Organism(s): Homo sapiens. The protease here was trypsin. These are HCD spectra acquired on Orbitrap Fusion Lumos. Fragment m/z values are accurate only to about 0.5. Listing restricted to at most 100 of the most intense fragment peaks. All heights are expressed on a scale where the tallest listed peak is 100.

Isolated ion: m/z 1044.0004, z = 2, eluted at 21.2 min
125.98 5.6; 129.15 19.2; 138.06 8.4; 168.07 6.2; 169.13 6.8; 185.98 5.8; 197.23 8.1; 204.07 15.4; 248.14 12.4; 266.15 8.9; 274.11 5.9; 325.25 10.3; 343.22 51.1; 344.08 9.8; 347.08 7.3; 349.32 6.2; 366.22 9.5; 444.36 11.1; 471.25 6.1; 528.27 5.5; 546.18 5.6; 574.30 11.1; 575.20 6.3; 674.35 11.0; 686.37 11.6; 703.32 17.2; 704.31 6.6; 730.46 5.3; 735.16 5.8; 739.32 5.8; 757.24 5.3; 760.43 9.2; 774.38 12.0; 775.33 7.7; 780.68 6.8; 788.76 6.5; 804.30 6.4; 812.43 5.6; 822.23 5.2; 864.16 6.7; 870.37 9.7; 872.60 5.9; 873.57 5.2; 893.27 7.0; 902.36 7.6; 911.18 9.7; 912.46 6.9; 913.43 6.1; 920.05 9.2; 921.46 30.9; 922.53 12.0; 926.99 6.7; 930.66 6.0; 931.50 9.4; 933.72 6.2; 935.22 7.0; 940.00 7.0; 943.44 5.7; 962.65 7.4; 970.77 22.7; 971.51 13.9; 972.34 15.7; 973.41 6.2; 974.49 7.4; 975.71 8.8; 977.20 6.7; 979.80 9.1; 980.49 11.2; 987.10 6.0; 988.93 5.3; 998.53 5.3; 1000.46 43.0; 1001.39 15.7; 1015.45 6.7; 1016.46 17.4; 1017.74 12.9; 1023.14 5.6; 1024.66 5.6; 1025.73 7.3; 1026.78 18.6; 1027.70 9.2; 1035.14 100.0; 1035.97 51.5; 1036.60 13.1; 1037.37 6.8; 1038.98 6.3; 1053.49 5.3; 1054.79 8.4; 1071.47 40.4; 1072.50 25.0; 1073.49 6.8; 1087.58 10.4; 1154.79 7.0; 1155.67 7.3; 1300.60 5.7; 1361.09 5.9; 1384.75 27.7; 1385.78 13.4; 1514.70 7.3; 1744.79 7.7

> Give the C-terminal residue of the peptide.
It is lysine (K).

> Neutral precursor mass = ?
It comes to 2085.986 Da, via (m/z − 1.00728) × 2.

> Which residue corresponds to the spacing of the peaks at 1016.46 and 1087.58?
Gap of 71.12 observed, consistent with residue mass 71.04 for alanine (A).

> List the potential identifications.
NLREGTCPEAPTDECKPVK (0.99)

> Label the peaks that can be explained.
129.15 -> y1-18, 325.25 -> y3-18, 343.22 -> y3, 366.22 -> b3-18, 471.25 -> y4, 574.30 -> y5, 686.37 -> y6-17, 703.32 -> y6, 704.31 -> y6 13C, 757.24 -> b7-17, 774.38 -> b7, 775.33 -> b7 13C, 902.36 -> y8-17, 921.46 -> b17^2 or y17-18^2, 930.66 -> y17^2, 987.10 -> y18^2, 998.53 -> y9-18, 1000.46 -> b9, 1001.39 -> b9 13C, 1016.46 -> y9, 1035.14 -> precursor-18^2, 1053.49 -> b10-18, 1071.47 -> b10, 1072.50 -> b10 13C, 1087.58 -> y10, 1384.75 -> b13, 1385.78 -> b13 13C, 1744.79 -> b16

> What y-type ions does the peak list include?
y3, y4, y5, y6, y9, y10, y17 and y18.